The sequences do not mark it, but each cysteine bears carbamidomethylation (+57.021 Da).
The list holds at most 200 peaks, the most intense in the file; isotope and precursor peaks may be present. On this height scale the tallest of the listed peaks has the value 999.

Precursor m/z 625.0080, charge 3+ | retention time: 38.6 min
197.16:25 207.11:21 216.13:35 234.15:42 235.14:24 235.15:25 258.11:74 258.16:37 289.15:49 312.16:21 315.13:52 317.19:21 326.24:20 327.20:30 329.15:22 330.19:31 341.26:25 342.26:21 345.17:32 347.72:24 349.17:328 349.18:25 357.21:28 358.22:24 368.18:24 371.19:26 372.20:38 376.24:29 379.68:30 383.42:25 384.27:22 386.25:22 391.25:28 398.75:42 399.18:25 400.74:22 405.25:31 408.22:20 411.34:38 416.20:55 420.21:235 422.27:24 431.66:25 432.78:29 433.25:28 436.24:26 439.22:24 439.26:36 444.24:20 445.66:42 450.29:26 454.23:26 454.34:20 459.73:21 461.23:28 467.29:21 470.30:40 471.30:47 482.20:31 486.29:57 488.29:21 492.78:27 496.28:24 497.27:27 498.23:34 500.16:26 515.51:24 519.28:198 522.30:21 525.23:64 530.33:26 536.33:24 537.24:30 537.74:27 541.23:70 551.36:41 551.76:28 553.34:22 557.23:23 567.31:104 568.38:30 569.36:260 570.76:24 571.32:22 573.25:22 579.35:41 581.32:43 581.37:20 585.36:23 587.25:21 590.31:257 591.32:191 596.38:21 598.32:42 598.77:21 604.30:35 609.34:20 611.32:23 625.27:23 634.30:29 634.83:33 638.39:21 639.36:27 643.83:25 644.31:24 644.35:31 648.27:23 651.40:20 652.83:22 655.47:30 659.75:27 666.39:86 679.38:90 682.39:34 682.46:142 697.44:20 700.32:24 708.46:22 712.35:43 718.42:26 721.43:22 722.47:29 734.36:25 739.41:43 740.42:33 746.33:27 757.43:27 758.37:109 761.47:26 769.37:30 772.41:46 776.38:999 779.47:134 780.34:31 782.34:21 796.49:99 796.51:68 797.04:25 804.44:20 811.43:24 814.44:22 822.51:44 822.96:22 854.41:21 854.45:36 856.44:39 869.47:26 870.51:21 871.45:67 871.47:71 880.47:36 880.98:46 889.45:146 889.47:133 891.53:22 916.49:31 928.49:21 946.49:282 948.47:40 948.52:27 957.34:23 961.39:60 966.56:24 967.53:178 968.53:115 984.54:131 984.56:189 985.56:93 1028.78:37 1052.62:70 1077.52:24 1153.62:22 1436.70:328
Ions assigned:
ion	m/z
y2	234.15
int(IVL)	326.24
int(VLN)	327.20
y3	349.17
b3	357.21
int(IGEA)	371.19
y8-H2O++	379.68
b7++	398.75
int(LNMG)	416.20
y4	420.21
int(KIVL)	454.34
b4	470.30
b9++	492.78
y5	519.28
b5-H2O	551.36
b5	569.36
y6	590.31
y6 isotope	591.32
y13-H2O++	643.83
y13-NH3++	644.31
y13++	652.83
b6	682.46
y8-H2O	758.37
y8	776.38
b7-NH3	779.47
b7	796.49
b16-H2O++	811.43
y16-NH3++	814.44
y16++	822.96
y9-H2O	871.45
y17++	880.47
y17++ isotope	880.98
y9	889.47
y10-H2O	928.49
y10	946.49
b9-H2O	966.56
b9-NH3	967.53
b9-NH3 isotope	968.53
b9	984.56
b9 isotope	985.56
y11	1077.52
Best hit: LDKIVLNMGIGEAVADSK
Conf.: 0.99
Modifications: none
Elemental formula: C81H141N21O27S
Precursor mass error: -0.3 ppm
Bonds covered: 15 of 17
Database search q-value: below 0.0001
Organism: Caulobacter vibrioides
Residues whose order the peaks leave open: G11-E12, S17-K18

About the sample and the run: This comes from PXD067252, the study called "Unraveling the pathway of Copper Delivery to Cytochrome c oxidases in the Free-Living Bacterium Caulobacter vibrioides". This sample is of Caulobacter vibrioides NA1000 origin. Proteolytic enzyme: trypsin. The mass spectrometer used for acquisition was timsTOF Pro.